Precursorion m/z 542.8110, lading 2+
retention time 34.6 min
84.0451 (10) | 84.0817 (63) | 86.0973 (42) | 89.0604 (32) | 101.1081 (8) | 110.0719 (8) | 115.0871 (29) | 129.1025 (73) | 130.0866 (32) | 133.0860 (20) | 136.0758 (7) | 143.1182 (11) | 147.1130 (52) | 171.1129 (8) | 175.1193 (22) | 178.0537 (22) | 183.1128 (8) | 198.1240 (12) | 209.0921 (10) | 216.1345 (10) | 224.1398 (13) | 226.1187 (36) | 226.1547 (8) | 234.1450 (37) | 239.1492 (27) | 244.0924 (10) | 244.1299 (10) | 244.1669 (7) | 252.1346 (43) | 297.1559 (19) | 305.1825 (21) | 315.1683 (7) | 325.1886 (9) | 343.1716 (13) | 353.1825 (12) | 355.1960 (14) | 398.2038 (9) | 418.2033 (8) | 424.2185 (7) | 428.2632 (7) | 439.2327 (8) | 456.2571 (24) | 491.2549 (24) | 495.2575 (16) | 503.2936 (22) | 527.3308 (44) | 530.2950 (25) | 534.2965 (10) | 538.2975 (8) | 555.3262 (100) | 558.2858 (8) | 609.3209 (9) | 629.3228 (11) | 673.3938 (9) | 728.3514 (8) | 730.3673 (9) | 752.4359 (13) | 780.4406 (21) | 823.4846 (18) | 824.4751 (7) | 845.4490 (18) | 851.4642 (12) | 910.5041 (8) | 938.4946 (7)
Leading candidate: RGELVPQASK (99%)
Modified residues: none
Chemical formula: C46H81N15O15
Calculated monoisotopic mass: 1083.6037 Da
Bond coverage: 6 of 9
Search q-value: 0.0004
Source protein: cytochrome-c oxidase (ctaC, I7GD63)
Protein positions: 332-341
Neutral mass: 1083.607 Da
Residues whose order the peaks leave open: R1-E3, P6-Q7
Assignments: 147.1130 y1; 234.1450 y2; 305.1825 y3; 530.2950 y5; 343.1716 b3; 456.2571 b4; 555.3262 b5; 780.4406 b7; 129.1025 y1-H2O; 130.0866 y1-NH3; 216.1345 y2-H2O; 910.5041 y9-H2O; 439.2327 b4-NH3; 538.2975 b5-NH3; 428.2632 a4; 527.3308 a5; 534.2965 parent-NH3^2; 297.1559 internal-PQA; 325.1886 internal-VPQ; 84.0451 imm. E-H2O; 84.0817 imm. K-NH3; 86.0973 imm. L/I; 101.1081 imm. K

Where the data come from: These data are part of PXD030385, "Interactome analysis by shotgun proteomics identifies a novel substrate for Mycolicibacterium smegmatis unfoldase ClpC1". The sample originates from Mycolicibacterium smegmatis MC2 155. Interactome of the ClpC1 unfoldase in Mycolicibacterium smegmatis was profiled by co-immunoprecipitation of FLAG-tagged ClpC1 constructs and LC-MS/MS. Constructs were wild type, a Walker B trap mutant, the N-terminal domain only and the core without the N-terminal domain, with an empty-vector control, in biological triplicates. Sample details: strain: MC2155; treatment: anti-FLAG co-immunoprecipitation. For digestion, trypsin was used. Acquisition instrument: Q Exactive.